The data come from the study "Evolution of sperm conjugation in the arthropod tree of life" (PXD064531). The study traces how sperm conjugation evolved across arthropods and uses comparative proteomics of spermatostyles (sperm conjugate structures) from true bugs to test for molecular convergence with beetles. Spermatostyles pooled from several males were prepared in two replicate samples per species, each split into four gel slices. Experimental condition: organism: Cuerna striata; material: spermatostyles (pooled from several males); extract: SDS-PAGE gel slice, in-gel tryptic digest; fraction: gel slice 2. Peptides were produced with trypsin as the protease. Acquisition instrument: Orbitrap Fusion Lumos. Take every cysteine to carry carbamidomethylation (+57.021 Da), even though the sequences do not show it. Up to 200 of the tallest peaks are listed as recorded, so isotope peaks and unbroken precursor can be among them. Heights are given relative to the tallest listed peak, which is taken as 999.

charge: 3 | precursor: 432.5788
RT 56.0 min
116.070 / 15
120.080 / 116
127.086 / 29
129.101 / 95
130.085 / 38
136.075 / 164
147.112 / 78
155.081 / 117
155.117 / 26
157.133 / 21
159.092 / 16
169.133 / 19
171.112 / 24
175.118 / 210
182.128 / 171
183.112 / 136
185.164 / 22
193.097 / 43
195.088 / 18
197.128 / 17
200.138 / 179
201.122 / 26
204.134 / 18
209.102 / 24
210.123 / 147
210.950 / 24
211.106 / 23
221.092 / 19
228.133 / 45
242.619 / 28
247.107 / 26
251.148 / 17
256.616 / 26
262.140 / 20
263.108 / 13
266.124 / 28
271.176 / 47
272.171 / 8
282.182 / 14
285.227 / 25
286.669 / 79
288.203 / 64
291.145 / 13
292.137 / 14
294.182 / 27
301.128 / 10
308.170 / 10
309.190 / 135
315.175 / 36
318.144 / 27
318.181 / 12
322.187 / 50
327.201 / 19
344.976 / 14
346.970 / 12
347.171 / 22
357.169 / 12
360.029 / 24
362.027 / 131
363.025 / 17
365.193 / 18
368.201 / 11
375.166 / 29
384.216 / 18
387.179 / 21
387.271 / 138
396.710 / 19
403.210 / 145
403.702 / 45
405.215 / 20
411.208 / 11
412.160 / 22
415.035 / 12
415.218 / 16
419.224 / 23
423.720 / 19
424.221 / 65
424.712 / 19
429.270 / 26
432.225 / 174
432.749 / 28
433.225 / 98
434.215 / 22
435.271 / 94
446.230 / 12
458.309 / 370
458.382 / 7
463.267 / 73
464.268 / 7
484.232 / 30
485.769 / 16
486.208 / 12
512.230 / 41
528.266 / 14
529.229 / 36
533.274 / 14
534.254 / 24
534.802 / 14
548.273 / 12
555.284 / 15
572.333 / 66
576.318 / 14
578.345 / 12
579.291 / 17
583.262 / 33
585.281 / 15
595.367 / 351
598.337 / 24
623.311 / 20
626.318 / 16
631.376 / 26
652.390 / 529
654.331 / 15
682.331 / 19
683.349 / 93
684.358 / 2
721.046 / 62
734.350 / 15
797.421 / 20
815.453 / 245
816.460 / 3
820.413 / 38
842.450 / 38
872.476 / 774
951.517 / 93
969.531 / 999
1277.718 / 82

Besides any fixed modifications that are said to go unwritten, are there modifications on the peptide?
No, nothing to report.

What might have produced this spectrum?
QVVPGYGHAVLR (secure, 99%)

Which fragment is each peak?
internal PG-CO at 127.086, imm Y at 136.075, internal PG at 155.081, internal VP-CO at 169.133, internal AV at 171.112, y1 at 175.118, internal GY-CO at 193.097, internal GH at 195.088, internal VP at 197.128, a2 at 200.138, internal HA at 209.102, b2-H2O at 210.123, b2-NH3 at 211.106, internal GY at 221.092, b2 at 228.133, internal GHA at 266.124, y2-NH3 at 271.176, y2 at 288.203, internal HAV at 308.170, b3-H2O at 309.190, internal PGY at 318.144, y6-NH3²⁺ at 318.181, b3 at 327.201, internal GHAV at 365.193, internal PGYG at 375.166, y3 at 387.271, b9-H2O²⁺ at 446.230, y4 at 458.309, b5-H2O at 463.267, b5-H2O+i at 464.268, y10²⁺ at 534.802, y5-NH3 at 578.345, internal PGYGHA at 583.262, y5 at 595.367, y6 at 652.390, b7-H2O at 683.349, b7-H2O+i at 684.358, y7 at 815.453, y7+i at 816.460, b8-H2O at 820.413, y8 at 872.476, y9 at 969.531

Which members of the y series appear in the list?
y1, y2, y3, y4, y5, y6, y7, y8, y9 and y10.

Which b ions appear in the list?
b2 and b3.